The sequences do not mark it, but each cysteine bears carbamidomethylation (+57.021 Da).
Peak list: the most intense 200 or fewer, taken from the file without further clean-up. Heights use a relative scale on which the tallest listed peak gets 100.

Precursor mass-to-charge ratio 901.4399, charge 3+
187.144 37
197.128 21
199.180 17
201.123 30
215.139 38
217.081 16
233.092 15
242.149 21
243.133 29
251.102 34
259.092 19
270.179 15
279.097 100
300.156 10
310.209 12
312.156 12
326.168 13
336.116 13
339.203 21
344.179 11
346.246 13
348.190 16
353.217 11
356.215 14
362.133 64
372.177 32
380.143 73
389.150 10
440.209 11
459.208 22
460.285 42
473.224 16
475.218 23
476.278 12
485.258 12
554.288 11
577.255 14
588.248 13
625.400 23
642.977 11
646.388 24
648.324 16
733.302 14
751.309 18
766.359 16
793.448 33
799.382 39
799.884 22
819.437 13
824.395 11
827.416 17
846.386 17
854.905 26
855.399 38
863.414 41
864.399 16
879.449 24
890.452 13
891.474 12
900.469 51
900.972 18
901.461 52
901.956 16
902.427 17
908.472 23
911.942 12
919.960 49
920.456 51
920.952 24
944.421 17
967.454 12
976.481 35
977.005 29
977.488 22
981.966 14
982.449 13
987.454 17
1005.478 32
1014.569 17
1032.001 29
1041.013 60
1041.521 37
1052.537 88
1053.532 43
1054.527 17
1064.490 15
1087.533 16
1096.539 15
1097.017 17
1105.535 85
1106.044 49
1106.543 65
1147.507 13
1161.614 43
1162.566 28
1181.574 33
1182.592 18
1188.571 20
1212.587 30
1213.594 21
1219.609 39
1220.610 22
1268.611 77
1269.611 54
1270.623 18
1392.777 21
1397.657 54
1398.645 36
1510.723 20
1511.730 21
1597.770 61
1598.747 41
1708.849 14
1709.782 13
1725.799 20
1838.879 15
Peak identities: y3 +AKK (346.25), y4 +N (460.29), y6 +SV (646.39), y7 +F (793.45), y8 +D (908.47), y10 +GS (1052.54), y11 +E (1181.57), y12 +S (1268.61), y13 +E (1397.66), y14 +L (1510.72), y15 +S (1597.77), y15 2+ (799.38), y16 +Q (1725.80), y16 2+ (863.41), y17 +L (1838.88), y17 2+ (919.96), y18 2+ +I (976.48), y19 2+ +E (1041.01), y22 2+ +TLE (1212.59), b2 +YD (279.10), b3 +T (380.14), b6 +LEE (751.31), b7 +I (864.40), b9 +LQ (1105.54), y8-H2O (890.45), y8-NH3 (891.47), y16-NH3 2+ (854.91), y19-H2O 2+ (1032.00), y20-H2O 2+ (1096.54), y20-NH3 2+ (1097.02), b3-H2O (362.13), b4-H2O (475.22), b6-H2O (733.30), b7-H2O (846.39), b9-H2O (1087.53), a2 (251.10), internal TL-CO (187.14), internal TL-H2O (197.13), internal SL (201.12), internal TL (215.14), internal DT (217.08), internal LQ (242.15), internal LE (243.13), internal EE (259.09), internal TLE-H2O (326.17), internal TLE (344.18), internal EIL (356.22), internal LEE (372.18), internal DTLE (459.21), internal TLEE (473.22), internal LEEI (485.26), y15 2+ 13C (799.88), y16-NH3 2+ 13C (855.40), y17 2+ 13C (920.46), y17 2+ 13C2 (920.95), y19 2+ 13C (1041.52), y10 13C (1053.53), y10 13C2 (1054.53), b9 13C (1106.54), y12 13C (1269.61), y12 13C2 (1270.62), y14 13C (1511.73)
Hits:
  YDTLEEILQSLESEGSDFSVNAKK 0.99
Chemical formula: C117H184N28O45; Explained intensity: 66%; Cleavages seen: 17 of 23; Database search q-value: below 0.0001; Source protein: 3-hydroxyisobutyryl-CoA hydrolase (BATR1942_02830, A0ABN3Z7M7); Protein positions: 243-266; Protein's organism: Bacillus atrophaeus; Order not fixed by the main ion series: Y1-D2, L4-E5, G15-S16, S19-V20, A22-K24

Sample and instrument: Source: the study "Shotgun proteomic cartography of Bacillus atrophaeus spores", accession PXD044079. The sample was sourced from Bacillus atrophaeus ATCC 9372. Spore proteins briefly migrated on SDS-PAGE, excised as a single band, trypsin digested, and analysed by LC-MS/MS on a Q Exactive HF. Experimental condition: strain: ATCC 9372; material: spores; extract: SDS-PAGE single band, trypsin digest. Cleavage enzyme: trypsin. MS/MS acquired on Q Exactive HF.